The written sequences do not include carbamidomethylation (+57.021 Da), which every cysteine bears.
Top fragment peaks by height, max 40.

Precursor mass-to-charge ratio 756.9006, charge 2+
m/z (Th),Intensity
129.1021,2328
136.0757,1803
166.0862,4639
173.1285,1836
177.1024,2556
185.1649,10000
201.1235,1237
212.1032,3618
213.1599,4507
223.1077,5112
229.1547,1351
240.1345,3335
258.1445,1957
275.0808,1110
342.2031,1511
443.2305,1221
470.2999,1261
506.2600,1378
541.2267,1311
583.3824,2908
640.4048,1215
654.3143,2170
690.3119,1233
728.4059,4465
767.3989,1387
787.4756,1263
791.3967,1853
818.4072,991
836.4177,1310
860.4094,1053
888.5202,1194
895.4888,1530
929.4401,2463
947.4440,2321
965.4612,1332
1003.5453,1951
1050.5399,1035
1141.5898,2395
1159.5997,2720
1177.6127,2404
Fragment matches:
- 166.0862: y1
- 173.1285: internal SI-CO
- 185.1649: a2
- 201.1235: internal SI
- 213.1599: b2
- 223.1077: y2
- 240.1345: internal EK-H2O
- 258.1445: internal EK
- 342.2031: b3
- 470.2999: b4
- 583.3824: b5
- 640.4048: b6
- 787.4756: b7
- 888.5202: b8
- 1003.5453: b9
- 1159.5997: b11-H2O
- 1177.6127: b11
Rank 1: VIEKIGFTDSSIGF
Estimated confidence: confident
Modifications: none | Formula: C70H109N15O22 | Precursor error: -0.3 ppm | Bonds covered: 11 of 13 | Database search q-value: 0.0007 | Taxon: Caenorhabditis elegans | Residues whose order the peaks leave open: V1-I2

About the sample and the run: organism=Caenorhabditis elegans. Conditions of this sample: strain: syp-4::ha(ie29); gfp::cosa-1(meIs8); genotype: HA-tagged SYP-4, GFP-tagged COSA-1; material: meiotic nuclei from germline; time: young adult (48 hours after L1); medium: peptone-enriched nematode growth medium with E. coli OP50; treatment: bait: anti-HA antibody (SYP-4::HA); extract: anti-HA immunoprecipitation, in-gel digestion. Protein digestion was performed with chymotrypsin.